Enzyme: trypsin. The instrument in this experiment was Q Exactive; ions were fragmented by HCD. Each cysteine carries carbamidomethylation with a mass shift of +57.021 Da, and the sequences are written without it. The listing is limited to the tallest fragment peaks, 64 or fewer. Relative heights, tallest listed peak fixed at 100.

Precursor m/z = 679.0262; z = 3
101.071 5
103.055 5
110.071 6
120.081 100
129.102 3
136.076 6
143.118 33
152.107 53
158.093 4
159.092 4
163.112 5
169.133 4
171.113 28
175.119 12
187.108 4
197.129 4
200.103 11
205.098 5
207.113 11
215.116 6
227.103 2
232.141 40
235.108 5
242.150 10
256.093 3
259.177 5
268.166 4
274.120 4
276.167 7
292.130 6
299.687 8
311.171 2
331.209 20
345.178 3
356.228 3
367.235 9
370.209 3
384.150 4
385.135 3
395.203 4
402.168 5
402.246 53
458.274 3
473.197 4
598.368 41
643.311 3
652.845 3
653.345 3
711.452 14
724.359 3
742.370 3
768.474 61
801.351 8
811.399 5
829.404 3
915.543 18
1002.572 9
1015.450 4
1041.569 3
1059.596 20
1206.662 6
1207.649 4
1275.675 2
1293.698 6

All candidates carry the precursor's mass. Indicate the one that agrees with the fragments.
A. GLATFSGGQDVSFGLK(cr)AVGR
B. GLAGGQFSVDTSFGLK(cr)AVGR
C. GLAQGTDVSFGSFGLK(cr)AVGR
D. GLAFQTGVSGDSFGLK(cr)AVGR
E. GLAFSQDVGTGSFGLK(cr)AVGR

Option C. Count of matched b and y ions: 14 for A, 14 for B, 21 for C, 14 for D and 15 for E.

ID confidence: firm
Annotation: imm(Q) 101.071 | imm(F) 120.081 | a2 143.118 | y1-NH3 158.093 | b2 171.113 | y1 175.119 | internal-VS 187.108 | internal-AQ 200.103 | internal-FG 205.098 | internal-SF-CO 207.113 | y2-NH3 215.116 | y2 232.141 | internal-SF 235.108 | b3 242.150 | internal-K(cr)A 268.166 | internal-SFG-H2O 274.120 | internal-SFG 292.130 | y5²⁺ 299.687 | y3 331.209 | y6²⁺ 356.228 | internal-GLK(cr) 367.235 | b4 370.209 | y4 402.246 | y8²⁺ 458.274 | y5 598.368 | b7 643.311 | y6 711.452 | b8-H2O 724.359 | b8 742.370 | y7 768.474 | b9-H2O 811.399 | b9 829.404 | y8 915.543 | y9 1002.572 | y10 1059.596 | y11 1206.662 | y12-H2O 1275.675 | y12 1293.698